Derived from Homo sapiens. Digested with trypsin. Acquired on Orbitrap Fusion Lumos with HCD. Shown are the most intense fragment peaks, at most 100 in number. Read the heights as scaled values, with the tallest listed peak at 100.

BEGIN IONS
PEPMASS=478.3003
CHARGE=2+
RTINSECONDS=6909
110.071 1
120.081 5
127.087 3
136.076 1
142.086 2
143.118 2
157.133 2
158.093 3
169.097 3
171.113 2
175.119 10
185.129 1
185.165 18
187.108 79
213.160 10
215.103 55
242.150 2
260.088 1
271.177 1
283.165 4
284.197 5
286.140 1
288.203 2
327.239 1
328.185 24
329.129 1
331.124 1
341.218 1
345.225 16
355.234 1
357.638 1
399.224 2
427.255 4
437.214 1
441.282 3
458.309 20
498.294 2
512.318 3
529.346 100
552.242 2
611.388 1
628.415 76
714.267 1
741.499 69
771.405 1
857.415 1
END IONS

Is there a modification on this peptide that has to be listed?
The answer is no.

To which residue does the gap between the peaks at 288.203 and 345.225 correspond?
The gap comes to 57.022. The residue that fits is glycine (G), residue mass 57.021.

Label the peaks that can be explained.
int VA-CO (143.118), int AI-CO (157.133), y1-NH3 (158.093), int VA (171.113), y1 (175.119), int AI (185.129), int VL-CO (185.165), a2 (187.108), int VL (213.160), b2 (215.103), int AIG (242.150), y2-NH3 (271.177), int LVA (284.197), y2 (288.203), b3 (328.185), int VAIG (341.218), y3 (345.225), int AIGL (355.234), b4 (427.255), y4-NH3 (441.282), y4 (458.309), b5 (498.294), y5-NH3 (512.318), y5 (529.346), y6 (628.415), y7 (741.499)

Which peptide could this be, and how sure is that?
DVLVAIGLR
Match confidence: confident

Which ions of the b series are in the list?
b2, b3, b4 and b5.

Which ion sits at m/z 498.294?
The peak at m/z 498.294 is assigned to b5, which represents the first 5 residues (DVLVA), charge 1+.